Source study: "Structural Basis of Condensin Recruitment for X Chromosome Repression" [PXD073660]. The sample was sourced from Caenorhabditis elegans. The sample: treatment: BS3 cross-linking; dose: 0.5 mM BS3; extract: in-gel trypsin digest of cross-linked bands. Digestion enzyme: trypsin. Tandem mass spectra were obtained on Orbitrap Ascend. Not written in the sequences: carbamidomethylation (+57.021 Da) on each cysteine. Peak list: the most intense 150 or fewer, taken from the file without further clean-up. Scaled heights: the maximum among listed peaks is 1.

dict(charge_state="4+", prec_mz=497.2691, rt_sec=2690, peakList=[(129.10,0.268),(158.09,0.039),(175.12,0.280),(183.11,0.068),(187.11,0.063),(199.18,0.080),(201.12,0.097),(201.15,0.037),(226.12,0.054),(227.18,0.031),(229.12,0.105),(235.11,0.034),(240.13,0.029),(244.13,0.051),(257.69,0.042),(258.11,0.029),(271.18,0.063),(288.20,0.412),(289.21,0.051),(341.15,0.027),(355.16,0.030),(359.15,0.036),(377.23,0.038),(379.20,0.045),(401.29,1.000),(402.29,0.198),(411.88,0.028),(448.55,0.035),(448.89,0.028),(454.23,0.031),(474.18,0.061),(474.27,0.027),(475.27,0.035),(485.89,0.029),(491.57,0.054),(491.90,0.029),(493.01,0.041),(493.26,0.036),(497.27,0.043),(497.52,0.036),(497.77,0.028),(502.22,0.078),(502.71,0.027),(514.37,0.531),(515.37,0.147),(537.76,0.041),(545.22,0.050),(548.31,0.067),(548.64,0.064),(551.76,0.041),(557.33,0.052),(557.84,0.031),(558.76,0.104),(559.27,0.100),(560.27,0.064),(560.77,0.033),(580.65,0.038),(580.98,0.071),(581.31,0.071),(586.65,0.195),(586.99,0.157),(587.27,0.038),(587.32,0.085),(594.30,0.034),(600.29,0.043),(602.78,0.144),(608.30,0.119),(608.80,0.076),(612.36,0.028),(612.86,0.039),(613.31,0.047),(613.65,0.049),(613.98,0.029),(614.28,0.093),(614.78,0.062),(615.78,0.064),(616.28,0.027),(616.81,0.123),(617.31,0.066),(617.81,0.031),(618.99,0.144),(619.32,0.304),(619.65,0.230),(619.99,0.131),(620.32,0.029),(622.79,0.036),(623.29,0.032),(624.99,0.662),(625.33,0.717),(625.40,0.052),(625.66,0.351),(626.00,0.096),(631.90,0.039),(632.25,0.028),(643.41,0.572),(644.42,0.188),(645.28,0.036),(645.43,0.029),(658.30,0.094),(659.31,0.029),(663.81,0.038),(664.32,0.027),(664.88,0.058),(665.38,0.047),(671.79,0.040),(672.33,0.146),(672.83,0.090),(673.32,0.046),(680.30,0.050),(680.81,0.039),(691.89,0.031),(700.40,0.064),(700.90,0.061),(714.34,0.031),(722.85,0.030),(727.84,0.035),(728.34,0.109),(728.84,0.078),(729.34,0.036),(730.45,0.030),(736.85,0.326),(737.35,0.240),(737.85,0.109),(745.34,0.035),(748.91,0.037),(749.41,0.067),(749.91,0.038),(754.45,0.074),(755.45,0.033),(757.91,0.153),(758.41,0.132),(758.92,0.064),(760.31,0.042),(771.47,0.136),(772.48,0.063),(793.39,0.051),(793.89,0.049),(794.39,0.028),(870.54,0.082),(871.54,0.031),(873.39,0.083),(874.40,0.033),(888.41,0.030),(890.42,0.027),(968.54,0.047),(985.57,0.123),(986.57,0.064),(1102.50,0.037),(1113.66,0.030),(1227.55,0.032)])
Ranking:
1) IDDKDASQKDVQELLLR [99%]
Modifications: none
Share of listed intensity explained: 75%
Cleavages seen: 16 of 16
Protein match: Chromosome condensation protein dpy-27 (dpy-27, P48996)
Residues: 208-224
Species: Caenorhabditis elegans
Order taken from the database: none
Assignments: [(401.29, "y_3"), (625.33, "y_16³⁺ M+1"), (624.99, "y_16³⁺"), (643.41, "y_5"), (514.37, "y_4"), (288.20, "y_2"), (625.66, "y_16³⁺ M+2"), (736.85, "b_13²⁺"), (175.12, "y_1"), (737.35, "b_13²⁺ M+1"), (402.29, "y_3 M+1"), (586.65, "y_15³⁺"), (644.42, "y_5 M+1"), (586.99, "y_15³⁺ M+1"), (757.91, "y_13²⁺"), (515.37, "y_4 M+1"), (672.33, "b_12²⁺"), (771.47, "y_6"), (758.41, "y_13²⁺ M+1"), (985.57, "y_8"), (608.30, "b_11²⁺"), (737.85, "b_13²⁺ M+2"), (728.34, "b_13-NH3²⁺"), (229.12, "b_2"), (558.76, "b_10²⁺"), (559.27, "b_10²⁺ M+1"), (201.12, "a_2"), (626.00, "y_16³⁺ M+3"), (658.30, "b_6"), (672.83, "b_12²⁺ M+1"), (587.32, "y_15³⁺ M+2"), (873.39, "b_8"), (870.54, "y_7"), (199.18, "LL-CO internal"), (728.84, "b_13-NH3²⁺ M+1"), (608.80, "b_11²⁺ M+1"), (754.45, "y_6-NH3"), (548.31, "y_14³⁺"), (749.41, "y_13-NH3²⁺"), (548.64, "y_14³⁺ M+1"), (986.57, "y_8 M+1"), (700.40, "y_12²⁺"), (758.92, "y_13²⁺ M+2"), (772.48, "y_6 M+1"), (271.18, "y_2-NH3"), (700.90, "y_12²⁺ M+1"), (474.18, "DDKD internal"), (664.88, "y_11²⁺"), (491.57, "b_13³⁺"), (625.40, "y_5-H2O"), (557.33, "y_9²⁺"), (793.39, "b_14²⁺"), (289.21, "y_2 M+1"), (244.13, "DK internal"), (793.89, "b_14²⁺ M+1"), (968.54, "y_8-NH3"), (665.38, "y_11²⁺ M+1"), (673.32, "b_12²⁺ M+2"), (497.27, "precursor⁴⁺"), (257.69, "y_4²⁺"), (493.01, "precursor-NH3⁴⁺"), (612.86, "y_10-NH3²⁺"), (158.09, "y_1-NH3"), (663.81, "b_12-NH3²⁺"), (377.23, "y_6-H2O²⁺"), (749.91, "y_13-NH3²⁺ M+1"), (587.27, "b_5"), (201.15, "y_3²⁺"), (748.91, "y_13-H2O²⁺"), (497.52, "precursor⁴⁺ M+1"), (359.15, "DDK internal"), (493.26, "precursor-NH3⁴⁺ M+1"), (729.34, "b_13-NH3²⁺ M+2"), (745.34, "b_7"), (727.84, "b_13-H2O²⁺"), (448.55, "b_12³⁺"), (755.45, "y_6-NH3 M+1"), (874.40, "b_8 M+1"), (227.18, "LL internal"), (557.84, "y_9²⁺ M+1"), (691.89, "y_12-NH3²⁺"), (871.54, "y_7 M+1"), (454.23, "b_4-H2O"), (1113.66, "y_9"), (491.90, "b_13³⁺ M+1"), (258.11, "QE internal"), (794.39, "b_14²⁺ M+2"), (612.36, "y_10-H2O²⁺"), (448.89, "b_12³⁺ M+1"), (497.77, "precursor⁴⁺ M+2"), (664.32, "b_12-NH3²⁺ M+1")]